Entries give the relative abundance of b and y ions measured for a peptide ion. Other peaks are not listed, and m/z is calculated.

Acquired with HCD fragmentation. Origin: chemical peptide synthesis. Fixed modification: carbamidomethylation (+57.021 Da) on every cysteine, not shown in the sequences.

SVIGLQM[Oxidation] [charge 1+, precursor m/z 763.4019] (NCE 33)
166.053 ... 21 y1
187.108 ... 29 b2
294.112 ... 100 y2
300.192 ... 13 b3
357.213 ... 66 b4
407.196 ... 21 y3
464.217 ... 24 y4
470.297 ... 16 b5
577.301 ... 32 y5

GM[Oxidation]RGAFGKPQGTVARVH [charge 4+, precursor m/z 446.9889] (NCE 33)
156.077 ... 65 y1
181.086 ... 2 b3++
209.597 ... 2 b4++
241.645 ... 6 y4++
245.116 ... 4 b5++
255.145 ... 10 y2
291.180 ... 12 y5++
318.650 ... 2 b6++
322.182 ... 69 y9+++
341.703 ... 4 y6++
361.165 ... 4 b3
364.881 ... 3 y10+++
370.214 ... 14 y7++
402.201 ... 1 b12+++
411.246 ... 20 y3
418.187 ... 6 b4
432.911 ... 4 y12+++
434.243 ... 17 y8++
459.734 ... 3 b9++
482.283 ... 100 y4
482.770 ... 96 y9++
489.224 ... 32 b5
510.937 ... 8 b15+++
527.630 ... 3 y15+++
546.817 ... 5 y10++
552.274 ... 7 b11++
575.328 ... 14 y11++
581.352 ... 44 y5
602.798 ... 3 b12++
636.292 ... 21 b6
648.862 ... 8 y12++
682.399 ... 15 y6
693.314 ... 26 b7
739.421 ... 67 y7
821.409 ... 7 b8
867.480 ... 22 y8
964.532 ... 13 y9

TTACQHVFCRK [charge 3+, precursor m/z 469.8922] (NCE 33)
147.113 ... 2 y1
203.103 ... 17 b2
303.214 ... 3 y2
350.148 ... 1 b6++
355.194 ... 2 y5++
423.724 ... 13 y6++
463.245 ... 8 y3
487.753 ... 7 y7++
567.768 ... 38 y8++
603.287 ... 100 y9++
610.313 ... 45 y4
653.811 ... 35 y10++
709.381 ... 28 y5
846.440 ... 26 y6
974.499 ... 10 y7
1134.530 ... 2 y8

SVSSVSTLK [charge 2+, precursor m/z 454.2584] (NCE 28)
147.113 ... 2 y1
187.108 ... 23 b2
260.197 ... 2 y2
274.140 ... 3 b3
361.245 ... 3 y3
448.277 ... 7 y4
547.345 ... 5 y5
634.377 ... 10 y6
721.409 ... 100 y7

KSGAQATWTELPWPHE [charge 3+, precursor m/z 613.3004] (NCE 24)
148.060 ... 11 y1
285.119 ... 3 y2
322.672 ... 2 b7++
333.156 ... 39 y5++
344.193 ... 3 b4
382.172 ... 40 y3
389.698 ... 9 y6++
415.711 ... 3 b8++
466.235 ... 7 b9++
472.251 ... 3 b5
504.743 ... 3 y8++
530.757 ... 17 b10++
543.289 ... 5 b6
568.251 ... 6 y4
587.299 ... 10 b11++
597.783 ... 3 y9++
635.825 ... 2 b12++
644.336 ... 10 b7
665.304 ... 100 y5
778.388 ... 16 y6
830.416 ... 11 b8
845.920 ... 6 b15++
907.431 ... 9 y7
931.463 ... 4 b9
1008.479 ... 5 y8
1060.506 ... 29 b10
1173.590 ... 6 b11

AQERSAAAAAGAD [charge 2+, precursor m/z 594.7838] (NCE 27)
134.045 ... 13 y1
200.103 ... 18 b2
205.082 ... 27 y2
262.103 ... 29 y3
333.140 ... 26 y4
357.680 ... 3 b7++
393.199 ... 25 b8++
404.178 ... 11 y5
428.717 ... 67 b9++
464.236 ... 46 b10++
475.215 ... 5 y6
485.247 ... 3 b4
492.746 ... 100 b11++
528.265 ... 14 b12++
546.252 ... 1 y7
572.279 ... 1 b5
643.316 ... 6 b6
714.353 ... 13 b7
785.390 ... 33 b8
856.427 ... 54 b9
927.464 ... 58 b10
984.486 ... 33 b11
989.465 ... 3 y11
1055.523 ... 1 b12

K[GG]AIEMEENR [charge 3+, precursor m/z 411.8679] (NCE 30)
175.119 ... 22 y1
289.162 ... 46 y2
314.182 ... 50 b2
339.647 ... 5 y5++
418.204 ... 79 y3
427.266 ... 52 b3
530.242 ... 9 b8++
547.247 ... 100 y4
556.309 ... 48 b4
678.288 ... 62 y5
687.349 ... 12 b5
807.330 ... 36 y6

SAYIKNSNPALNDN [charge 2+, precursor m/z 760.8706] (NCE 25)
133.061 ... 10 y1
159.076 ... 7 b2
248.088 ... 34 y2
322.140 ... 51 b3
362.131 ... 81 y3
435.224 ... 22 b4
439.722 ... 6 b8++
475.215 ... 34 y4
488.248 ... 20 b9++
523.767 ... 29 b10++
546.252 ... 5 y5
563.319 ... 3 b5
580.309 ... 12 b11++
600.304 ... 3 y11++
637.330 ... 4 b12++
643.305 ... 100 y6
677.362 ... 7 b6
681.836 ... 11 y12++
694.844 ... 12 b13++
757.348 ... 7 y7
764.394 ... 9 b7
844.380 ... 3 y8
878.437 ... 70 b8
958.422 ... 4 y9
975.489 ... 3 b9
1046.526 ... 32 b10
1086.517 ... 18 y10
1159.611 ... 41 b11
1199.601 ... 7 y11
1273.654 ... 7 b12
1362.665 ... 2 y12
1388.680 ... 2 b13

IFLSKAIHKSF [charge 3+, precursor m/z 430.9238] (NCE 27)
166.086 ... 20 y1
253.118 ... 10 y2
259.640 ... 1 y4++
261.160 ... 21 b2
381.213 ... 9 y3
415.748 ... 10 y7++
459.264 ... 29 y8++
515.806 ... 93 y9++
518.272 ... 10 y4
589.340 ... 100 y10++
631.356 ... 5 y5
660.408 ... 2 b6
702.393 ... 9 y6
830.488 ... 3 y7
917.520 ... 9 y8